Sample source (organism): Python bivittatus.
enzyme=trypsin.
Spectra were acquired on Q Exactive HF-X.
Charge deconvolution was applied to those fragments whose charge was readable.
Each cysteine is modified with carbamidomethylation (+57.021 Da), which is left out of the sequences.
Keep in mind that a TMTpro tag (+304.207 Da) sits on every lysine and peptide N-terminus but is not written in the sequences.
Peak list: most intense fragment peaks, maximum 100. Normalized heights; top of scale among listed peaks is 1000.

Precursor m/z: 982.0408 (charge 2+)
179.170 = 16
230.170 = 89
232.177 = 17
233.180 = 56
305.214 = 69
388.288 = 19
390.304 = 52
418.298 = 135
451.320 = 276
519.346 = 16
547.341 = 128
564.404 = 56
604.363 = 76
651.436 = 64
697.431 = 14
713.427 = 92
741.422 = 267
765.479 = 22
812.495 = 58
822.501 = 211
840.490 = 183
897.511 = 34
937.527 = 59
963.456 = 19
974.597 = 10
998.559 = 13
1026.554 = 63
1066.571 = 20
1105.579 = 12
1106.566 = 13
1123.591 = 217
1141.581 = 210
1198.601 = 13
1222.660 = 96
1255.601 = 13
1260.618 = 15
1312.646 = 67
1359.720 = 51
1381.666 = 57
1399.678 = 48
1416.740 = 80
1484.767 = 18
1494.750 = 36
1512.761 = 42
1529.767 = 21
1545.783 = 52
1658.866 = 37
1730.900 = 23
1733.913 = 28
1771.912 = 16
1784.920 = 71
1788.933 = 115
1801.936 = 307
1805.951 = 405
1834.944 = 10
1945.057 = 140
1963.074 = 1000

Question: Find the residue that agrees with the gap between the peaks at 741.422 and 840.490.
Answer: Observed 99.068, residue mass 99.068, matched to valine (V).

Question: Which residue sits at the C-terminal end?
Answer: Lysine [K].

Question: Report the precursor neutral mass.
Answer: In daltons, 1962.067, from (m/z − 1.00728) × 2.

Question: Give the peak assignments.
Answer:
y1+	451.320
y2+	564.404
y3+	651.436
y4+	765.479
y5+	822.501
y6+	937.527
y7+	1066.571
y8+	1123.591
y9+	1222.660
y10+	1359.720
y11+	1416.740
y12+	1545.783
b1+	418.298
b2+	547.341
b3+	604.363
b4+	741.422
b5+	840.490
b6+	897.511
b7+	1026.554
b8+	1141.581
b9+	1198.601
b10+	1312.646
b11+	1399.678
b12+	1512.761
y8-H2O+	1105.579
y8-NH3+	1106.566
b11-H2O+	1381.666
b12-H2O+	1494.750
a1+	390.304
a2+	519.346
a4+	713.427
a5+	812.495
a7+	998.559
a12+	1484.767
precursor+	1963.074
intact tag	305.214

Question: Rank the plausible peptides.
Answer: LEGHVGEDGNSIK
Probability correct: 99%

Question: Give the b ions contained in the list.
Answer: b1, b2, b3, b4, b5, b6, b7, b8, b9, b10, b11 and b12.